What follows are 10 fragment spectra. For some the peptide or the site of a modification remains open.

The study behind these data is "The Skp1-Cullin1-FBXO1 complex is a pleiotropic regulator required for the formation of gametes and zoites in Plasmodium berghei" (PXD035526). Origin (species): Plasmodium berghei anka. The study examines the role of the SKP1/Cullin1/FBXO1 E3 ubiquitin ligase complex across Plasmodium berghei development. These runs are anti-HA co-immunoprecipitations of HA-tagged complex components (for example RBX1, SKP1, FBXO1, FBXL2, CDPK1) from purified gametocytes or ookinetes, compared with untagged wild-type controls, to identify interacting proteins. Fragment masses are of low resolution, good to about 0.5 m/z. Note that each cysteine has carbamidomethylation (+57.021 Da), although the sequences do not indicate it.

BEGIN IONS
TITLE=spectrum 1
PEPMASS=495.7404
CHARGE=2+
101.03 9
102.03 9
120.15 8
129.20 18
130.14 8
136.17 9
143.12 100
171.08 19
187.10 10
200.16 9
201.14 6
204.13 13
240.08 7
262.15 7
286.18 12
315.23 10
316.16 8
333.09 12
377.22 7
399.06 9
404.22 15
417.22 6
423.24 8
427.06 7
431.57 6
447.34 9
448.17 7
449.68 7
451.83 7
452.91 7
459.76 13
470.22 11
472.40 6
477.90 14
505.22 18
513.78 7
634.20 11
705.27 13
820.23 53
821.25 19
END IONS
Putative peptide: GIDADDQ[Deamidated]KK [high]
Intensity explained: 45%
Annotated peaks: 143.12 a2, 171.08 b2, 286.18 b3, 404.22 y3, 634.20 y5, 705.27 y6, 820.23 y7, 821.25 y7 iso1

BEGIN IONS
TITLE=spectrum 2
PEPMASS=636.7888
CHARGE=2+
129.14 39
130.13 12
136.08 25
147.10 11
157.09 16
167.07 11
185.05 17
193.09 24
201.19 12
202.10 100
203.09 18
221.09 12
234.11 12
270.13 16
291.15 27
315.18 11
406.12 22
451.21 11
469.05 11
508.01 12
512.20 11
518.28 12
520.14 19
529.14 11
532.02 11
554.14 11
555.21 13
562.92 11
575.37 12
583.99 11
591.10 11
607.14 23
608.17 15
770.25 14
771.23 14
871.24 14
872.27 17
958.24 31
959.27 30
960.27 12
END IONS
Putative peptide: SNISTYSNN[Deamidated]GSK [fairly high]
Intensity explained: 50%
Annotated peaks: 129.14 y1-H2O, 136.08 Imm-Y, 147.10 y1, 185.05 b2-NH3, 202.10 b2, 234.11 y2, 291.15 y3, 315.18 b3, 406.12 y4, 520.14 y5, 607.14 y6, 770.25 y7, 871.24 y8, 958.24 y9

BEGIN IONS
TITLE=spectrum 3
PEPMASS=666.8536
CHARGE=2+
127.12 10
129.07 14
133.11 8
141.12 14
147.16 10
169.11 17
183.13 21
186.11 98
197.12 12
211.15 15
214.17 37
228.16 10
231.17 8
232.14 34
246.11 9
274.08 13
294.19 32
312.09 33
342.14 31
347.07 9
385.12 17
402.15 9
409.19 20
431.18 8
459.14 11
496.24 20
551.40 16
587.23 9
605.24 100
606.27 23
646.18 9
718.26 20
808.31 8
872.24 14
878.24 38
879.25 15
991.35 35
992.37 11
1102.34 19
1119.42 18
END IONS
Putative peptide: NVQICLPVDFK [high]
Intensity explained: 66%
Annotated peaks: 129.07 y1-H2O, 147.16 y1, 186.11 a2, 197.12 b2-NH3, 214.17 b2, 294.19 y2, 342.14 b3, 409.19 y3, 496.24 y8++, 551.40 y9-H2O++, 587.23 y5-H2O or a5, 605.24 y5, 606.27 y5 iso1, 718.26 y6, 808.31 b7-NH3, 878.24 y7, 879.25 y7 iso1, 991.35 y8, 992.37 y8 iso1, 1119.42 y9

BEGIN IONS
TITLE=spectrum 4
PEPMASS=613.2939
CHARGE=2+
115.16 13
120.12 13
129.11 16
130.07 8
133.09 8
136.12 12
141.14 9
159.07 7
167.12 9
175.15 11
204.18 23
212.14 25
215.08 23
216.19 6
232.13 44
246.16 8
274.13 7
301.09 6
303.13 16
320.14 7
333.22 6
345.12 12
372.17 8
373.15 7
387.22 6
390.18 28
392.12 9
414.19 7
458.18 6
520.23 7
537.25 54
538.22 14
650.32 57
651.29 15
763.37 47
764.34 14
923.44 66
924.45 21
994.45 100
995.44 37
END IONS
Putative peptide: ACACLLFGGTR [high]
Intensity explained: 74%
Annotated peaks: 120.12 Imm-F, 175.15 y1, 204.18 a2, 232.13 b2, 303.13 b3, 333.22 y3, 372.17 y4-H2O, 390.18 y4, 520.23 y5-NH3, 537.25 y5, 538.22 y5 iso1, 650.32 y6, 651.29 y6 iso1, 763.37 y7, 764.34 y7 iso1, 923.44 y8, 924.45 y8 iso1, 994.45 y9, 995.44 y9 iso1

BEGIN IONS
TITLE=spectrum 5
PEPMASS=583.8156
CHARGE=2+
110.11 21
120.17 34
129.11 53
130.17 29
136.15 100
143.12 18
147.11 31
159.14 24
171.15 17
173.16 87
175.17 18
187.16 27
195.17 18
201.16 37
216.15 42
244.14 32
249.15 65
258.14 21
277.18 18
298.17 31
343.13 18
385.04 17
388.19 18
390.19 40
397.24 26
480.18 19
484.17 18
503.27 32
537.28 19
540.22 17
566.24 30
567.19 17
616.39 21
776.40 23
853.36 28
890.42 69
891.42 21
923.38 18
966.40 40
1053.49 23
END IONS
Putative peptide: LYNCLLGSVK [high]
Intensity explained: 40%
Annotated peaks: 129.11 y1-H2O, 136.15 Imm-Y, 147.11 y1, 249.15 a2, 277.18 b2, 390.19 y4, 503.27 y5, 616.39 y6, 776.40 y7, 890.42 y8, 891.42 y8 iso1, 1053.49 y9

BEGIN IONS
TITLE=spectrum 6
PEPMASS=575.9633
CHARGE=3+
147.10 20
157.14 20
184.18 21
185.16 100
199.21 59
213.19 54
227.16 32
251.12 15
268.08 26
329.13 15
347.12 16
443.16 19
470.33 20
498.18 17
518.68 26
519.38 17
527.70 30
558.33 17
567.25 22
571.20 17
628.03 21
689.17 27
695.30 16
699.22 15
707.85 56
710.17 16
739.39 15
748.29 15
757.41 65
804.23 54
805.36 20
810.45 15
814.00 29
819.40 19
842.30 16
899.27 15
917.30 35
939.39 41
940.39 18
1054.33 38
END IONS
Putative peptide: VLVCSIHLN[Deamidated]GQYGHK [high]
Intensity explained: 54%
Annotated peaks: 147.10 y1, 185.16 a2, 213.19 b2, 519.38 b9++, 527.70 y9++, 628.03 y11++, 689.17 y6, 699.22 y12-NH3++ or y12-H2O++, 707.85 y12++, 748.29 y13-H2O++, 757.41 y13++, 804.23 y7, 805.36 y7 iso1, 814.00 y14++, 917.30 y8, 1054.33 y9

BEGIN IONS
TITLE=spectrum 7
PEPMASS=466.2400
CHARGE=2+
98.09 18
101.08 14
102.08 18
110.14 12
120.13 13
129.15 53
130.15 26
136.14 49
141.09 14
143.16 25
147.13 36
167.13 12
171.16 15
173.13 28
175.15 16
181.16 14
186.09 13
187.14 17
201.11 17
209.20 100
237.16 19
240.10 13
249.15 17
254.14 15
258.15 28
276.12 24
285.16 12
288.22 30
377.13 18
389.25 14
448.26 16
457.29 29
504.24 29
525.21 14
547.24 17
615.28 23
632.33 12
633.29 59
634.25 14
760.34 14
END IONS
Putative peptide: IGQEN[Deamidated]IEK [high]
Intensity explained: 39%
Annotated peaks: 129.15 y1-H2O, 143.16 a2, 147.13 y1, 171.16 b2, 258.15 y2-H2O, 276.12 y2, 389.25 y3, 457.29 parent-H2O++, 504.24 y4, 525.21 b5-H2O, 615.28 y5-H2O, 633.29 y5, 634.25 y5 iso1

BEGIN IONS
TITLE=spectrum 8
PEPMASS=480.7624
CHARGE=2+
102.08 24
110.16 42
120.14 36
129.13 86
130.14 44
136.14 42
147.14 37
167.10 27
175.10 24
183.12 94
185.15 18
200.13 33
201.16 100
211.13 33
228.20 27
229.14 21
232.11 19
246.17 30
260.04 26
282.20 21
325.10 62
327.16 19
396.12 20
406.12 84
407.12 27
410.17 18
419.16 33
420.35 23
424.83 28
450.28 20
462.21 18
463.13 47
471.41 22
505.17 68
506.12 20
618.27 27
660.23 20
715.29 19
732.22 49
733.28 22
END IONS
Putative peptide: EVNLVCVK [high]
Intensity explained: 40%
Annotated peaks: 102.08 a1, 147.14 y1, 201.16 a2, 246.17 y2, 325.10 b3-H2O, 406.12 y3, 407.12 y3 iso1, 505.17 y4, 506.12 y4 iso1, 618.27 y5, 715.29 b6, 732.22 y6, 733.28 y6 iso1

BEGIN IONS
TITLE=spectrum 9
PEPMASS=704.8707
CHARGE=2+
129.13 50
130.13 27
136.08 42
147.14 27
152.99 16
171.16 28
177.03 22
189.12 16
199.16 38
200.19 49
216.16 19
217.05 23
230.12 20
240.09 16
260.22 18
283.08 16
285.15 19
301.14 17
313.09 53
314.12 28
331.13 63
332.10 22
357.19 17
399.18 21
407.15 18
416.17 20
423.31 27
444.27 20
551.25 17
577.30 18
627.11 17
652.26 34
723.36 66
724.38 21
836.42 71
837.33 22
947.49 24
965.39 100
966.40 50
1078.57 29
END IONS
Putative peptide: N[Deamidated]TNIEIATQYIK [medium]; alternatively NTN[Deamidated]IEIATQYIK [very low]
Annotated peaks under the best match: 129.13 y1-H2O, 136.08 Imm-Y, 147.14 y1, 189.12 a2, 217.05 b2, 260.22 y2, 313.09 b3-H2O, 331.13 b3, 416.17 a4, 423.31 y3, 444.27 b4, 551.25 y4, 652.26 y5, 723.36 y6, 724.38 y6 iso1, 836.42 y7, 837.33 y7 iso1, 947.49 y8-H2O, 965.39 y8, 966.40 y8 iso1, 1078.57 y9

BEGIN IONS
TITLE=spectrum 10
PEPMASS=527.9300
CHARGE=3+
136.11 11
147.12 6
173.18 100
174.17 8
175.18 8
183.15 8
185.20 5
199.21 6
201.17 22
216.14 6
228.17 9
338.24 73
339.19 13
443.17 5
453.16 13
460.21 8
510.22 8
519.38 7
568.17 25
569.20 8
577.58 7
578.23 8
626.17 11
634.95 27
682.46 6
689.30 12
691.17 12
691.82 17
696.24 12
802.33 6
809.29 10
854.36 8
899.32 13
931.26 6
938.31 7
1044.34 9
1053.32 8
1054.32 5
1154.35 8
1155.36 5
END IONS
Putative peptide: TVINTDELKN[Deamidated]DYR [high]
Intensity explained: 70%
Annotated peaks: 136.11 Imm-Y, 173.18 a2, 175.18 y1, 183.15 b2-H2O, 201.17 b2, 338.24 y2, 453.16 y3, 568.17 y4, 569.20 y4 iso1, 578.23 y9++, 634.95 y10++, 682.46 y11-H2O++, 691.82 y11++, 696.24 y5, 809.29 y6, 938.31 y7, 1053.32 y8, 1054.32 y8 iso1, 1154.35 y9, 1155.36 y9 iso1